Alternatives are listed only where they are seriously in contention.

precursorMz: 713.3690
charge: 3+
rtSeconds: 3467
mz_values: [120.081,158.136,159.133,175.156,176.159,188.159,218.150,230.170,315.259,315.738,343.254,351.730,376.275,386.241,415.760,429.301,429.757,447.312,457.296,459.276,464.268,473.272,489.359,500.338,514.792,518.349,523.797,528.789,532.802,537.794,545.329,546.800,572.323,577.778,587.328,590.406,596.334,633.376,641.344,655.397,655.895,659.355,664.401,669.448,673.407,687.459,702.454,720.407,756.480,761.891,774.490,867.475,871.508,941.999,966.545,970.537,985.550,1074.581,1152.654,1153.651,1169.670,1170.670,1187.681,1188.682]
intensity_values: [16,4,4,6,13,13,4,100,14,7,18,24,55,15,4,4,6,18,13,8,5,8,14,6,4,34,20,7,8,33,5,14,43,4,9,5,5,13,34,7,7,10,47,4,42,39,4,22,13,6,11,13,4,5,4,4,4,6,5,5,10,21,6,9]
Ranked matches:
1. [TMT6plex]-K[TMT6plex]DS[Phospho]SSEVFSDAAK[TMT6plex] (fairly high, 90%)
2. [TMT6plex]-K[TMT6plex]DSS[Phospho]SEVFSDAAK[TMT6plex] (very low, 10%)
Same sequence; the site is what is uncertain.
Modifications: a TMT 6/10/11-plex tag on the N-terminus, a TMT 6/10/11-plex tag on K1, phosphorylation on S3 and a TMT 6/10/11-plex tag on K13
Elemental formula: C81[13C]12H152N18[15N]3O33P
Share of listed intensity explained: 44%
Fragment assignments under the best match: 120.081 immonium F, 230.170 intact tag, 351.730 b2²⁺, 376.275 y1, 386.241 b3-H3PO4²⁺, 429.301 y2-H2O, 429.757 b4-H3PO4²⁺, 447.312 y2, 473.272 b5-H3PO4²⁺, 500.338 y3-H2O, 518.349 y3, 537.794 b6-H3PO4²⁺, 577.778 b6-H2O²⁺, 587.328 b7-H3PO4²⁺, 633.376 y4, 702.454 b2, 720.407 y5, 761.891 b10-H3PO4²⁺, 867.475 y6, 966.545 y7, 1074.581 b6-H3PO4

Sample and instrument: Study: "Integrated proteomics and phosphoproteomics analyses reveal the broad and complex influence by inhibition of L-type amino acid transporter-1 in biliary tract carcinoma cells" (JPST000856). The sample material stems from Homo sapiens. Sample details: strain: KKU-100; material: biliary tract cancer cells; extract: IMAC phosphopeptide enrichment. Proteins were digested with trypsin. The data come from Q Exactive.